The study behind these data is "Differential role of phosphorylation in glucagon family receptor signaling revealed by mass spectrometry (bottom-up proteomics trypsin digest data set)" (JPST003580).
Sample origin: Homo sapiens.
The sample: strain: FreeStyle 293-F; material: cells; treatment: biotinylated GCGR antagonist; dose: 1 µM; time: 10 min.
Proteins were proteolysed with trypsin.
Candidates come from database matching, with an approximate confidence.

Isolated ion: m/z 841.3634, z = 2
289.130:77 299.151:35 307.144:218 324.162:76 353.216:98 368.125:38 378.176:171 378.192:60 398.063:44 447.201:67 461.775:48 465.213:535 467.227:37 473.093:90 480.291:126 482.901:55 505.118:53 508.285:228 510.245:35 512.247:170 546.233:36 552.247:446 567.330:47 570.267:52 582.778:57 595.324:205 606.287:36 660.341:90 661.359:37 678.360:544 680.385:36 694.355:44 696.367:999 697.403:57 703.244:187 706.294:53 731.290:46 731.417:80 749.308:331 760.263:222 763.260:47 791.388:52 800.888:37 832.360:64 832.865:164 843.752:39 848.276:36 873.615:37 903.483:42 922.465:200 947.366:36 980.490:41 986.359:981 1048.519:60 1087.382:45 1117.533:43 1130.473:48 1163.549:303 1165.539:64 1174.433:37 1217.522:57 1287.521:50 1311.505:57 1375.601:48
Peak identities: y2 +C[Carbamidomethyl]K = 307.144; y3 +A = 378.176; y4 +S = 465.213; y5 +S = 552.247; y6 +C[Trioxidation] = 703.244; y7 +G = 760.263; y9 +PE = 986.359; y10 +T = 1087.382; y11 +S = 1174.433; y12 +H = 1311.505; y14(2+) +SV = 749.308; b5 = 508.285; b6 +S = 595.324; b7 +T = 696.367; b9 +PE = 922.465; b11 +GC[Trioxidation] = 1130.473; b12 +S = 1217.522; b14 +SA = 1375.601; y4-H2O = 447.201; b4-H2O = 353.216; b7-H2O = 678.360; a5 = 480.291; a6 = 567.330; parent-H2O(2+) = 832.360; parent-NH3(2+) = 832.865
Shortlist:
  AISVHSTPEGC[Trioxidation]SSAC[Carbamidomethyl]K [very likely, 90%]
Molecular formula: C65H108N20O28S2; Theoretical neutral mass: 1680.7083 Da; Cleavages seen: 11 of 15; From protein: Insulin-like growth factor 2 mRNA-binding protein 1 (IGF2BP1, Q9NZI8); Residues: 243-258; Species: Homo sapiens; Order taken from the database: A1-I2, S3-V4, P8-E9, C15-K16